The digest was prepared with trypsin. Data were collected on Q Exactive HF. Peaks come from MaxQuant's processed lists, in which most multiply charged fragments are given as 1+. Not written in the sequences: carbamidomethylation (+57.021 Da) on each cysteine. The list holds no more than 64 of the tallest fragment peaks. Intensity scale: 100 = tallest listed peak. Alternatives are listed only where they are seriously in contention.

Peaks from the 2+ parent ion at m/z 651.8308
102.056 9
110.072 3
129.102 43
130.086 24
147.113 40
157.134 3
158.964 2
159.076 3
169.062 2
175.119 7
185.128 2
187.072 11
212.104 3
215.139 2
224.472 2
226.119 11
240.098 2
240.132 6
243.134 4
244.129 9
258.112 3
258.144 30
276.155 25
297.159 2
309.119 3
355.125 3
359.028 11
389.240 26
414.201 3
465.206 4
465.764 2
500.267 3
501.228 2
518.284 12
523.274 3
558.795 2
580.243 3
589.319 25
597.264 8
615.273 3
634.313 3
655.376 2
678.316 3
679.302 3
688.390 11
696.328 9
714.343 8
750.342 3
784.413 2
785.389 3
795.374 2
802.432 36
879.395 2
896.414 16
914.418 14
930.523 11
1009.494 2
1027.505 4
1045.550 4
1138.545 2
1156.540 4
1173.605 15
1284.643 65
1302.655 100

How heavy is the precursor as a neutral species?
1301.647 Da, calculated as (m/z − 1.00728) × 2.

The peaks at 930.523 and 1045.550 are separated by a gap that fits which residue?
Gap of 115.027 observed, consistent with residue mass 115.027 for aspartate (D).

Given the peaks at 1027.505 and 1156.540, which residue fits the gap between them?
Peak-to-peak difference 129.035; matches glutamate (E), residue mass 129.043.

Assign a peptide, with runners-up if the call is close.
EGADKNVAELEK (confident)

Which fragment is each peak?
147.113 = y1+, 276.155 = y2+, 389.240 = y3+, 518.284 = y4+, 589.319 = y5+, 688.390 = y6+, 802.432 = y7+, 930.523 = y8+, 465.764 = y8++, 1045.550 = y9+, 523.274 = y9++, 558.795 = y10++, 1173.605 = y11+, 187.072 = b2+, 258.112 = b3+, 501.228 = b5+, 615.273 = b6+, 714.343 = b7+, 785.389 = b8+, 914.418 = b9+, 1027.505 = b10+, 1156.540 = b11+, 129.102 = y1-H2O+, 130.086 = y1-NH3+, 258.144 = y2-H2O+, 500.267 = y4-H2O+, 784.413 = y7-H2O+, 169.062 = b2-H2O+, 240.098 = b3-H2O+, 355.125 = b4-H2O+, 597.264 = b6-H2O+, 696.328 = b7-H2O+, 896.414 = b9-H2O+, 1009.494 = b10-H2O+, 1138.545 = b11-H2O+, 102.056 = a1+, 159.076 = a2+, 1302.655 = p+, 215.139 = int. EL-CO, 243.134 = int. EL, 244.129 = int. DK, 414.201 = int. NVAE

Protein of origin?
L-xylulose reductase (BJF96_g3324, A0A2J8C9H0), residues 56 to 67.

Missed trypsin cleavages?
Count: 1. Location: after K5.

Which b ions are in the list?
b2, b3, b5, b6, b7, b8, b9, b10 and b11.